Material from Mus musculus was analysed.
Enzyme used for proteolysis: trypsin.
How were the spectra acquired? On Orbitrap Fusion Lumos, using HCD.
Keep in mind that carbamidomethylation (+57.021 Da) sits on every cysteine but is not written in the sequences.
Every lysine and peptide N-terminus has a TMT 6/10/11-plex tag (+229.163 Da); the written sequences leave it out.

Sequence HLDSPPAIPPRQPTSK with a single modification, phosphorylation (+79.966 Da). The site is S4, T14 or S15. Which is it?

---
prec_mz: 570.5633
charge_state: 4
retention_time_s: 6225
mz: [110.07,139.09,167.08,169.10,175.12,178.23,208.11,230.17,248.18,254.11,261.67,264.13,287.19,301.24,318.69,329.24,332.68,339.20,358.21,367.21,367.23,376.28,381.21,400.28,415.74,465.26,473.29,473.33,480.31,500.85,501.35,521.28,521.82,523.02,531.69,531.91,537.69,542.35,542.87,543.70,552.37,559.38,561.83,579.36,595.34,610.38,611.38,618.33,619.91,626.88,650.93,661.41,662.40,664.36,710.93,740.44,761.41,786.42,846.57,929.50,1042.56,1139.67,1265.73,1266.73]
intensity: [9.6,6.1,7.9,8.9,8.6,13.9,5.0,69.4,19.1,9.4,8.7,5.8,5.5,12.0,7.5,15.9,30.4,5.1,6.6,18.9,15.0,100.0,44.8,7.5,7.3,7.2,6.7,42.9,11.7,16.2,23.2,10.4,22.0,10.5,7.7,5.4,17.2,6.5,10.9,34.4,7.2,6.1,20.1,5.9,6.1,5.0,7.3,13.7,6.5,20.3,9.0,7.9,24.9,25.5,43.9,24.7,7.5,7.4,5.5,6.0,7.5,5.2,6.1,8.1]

Compatible with y7++ at 521.82, y10++ at 662.40 and y11++ at 710.93: S4. Not compatible: T14. The ion evidence from y7++ at 521.82, y10++ at 662.40 and y11++ at 710.93 matches a modified S4 and not a modification on S15. The location is S4: HLDS(+79.97)PPAIPPRQPTSK.

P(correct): 99%
Explained peaks: y1+ = 376.28, y4+ = 661.41, y6++ = 473.29, y7++ = 521.82, y8+ = 1139.67, y9++ = 626.88, y10++ = 662.40, y11++ = 710.93, b1+ = 367.23, b2+ = 480.31, b3+ = 595.34, y8-NH3++ = 561.83, b4-H3PO4+ = 664.36, b4-H3PO4++ = 332.68, b5-H3PO4+ = 761.41, b5-H3PO4++ = 381.21, b7-H3PO4+ = 929.50, b7-H3PO4++ = 465.26, int. PA = 169.10, imm. H = 110.07, whole tag = 230.17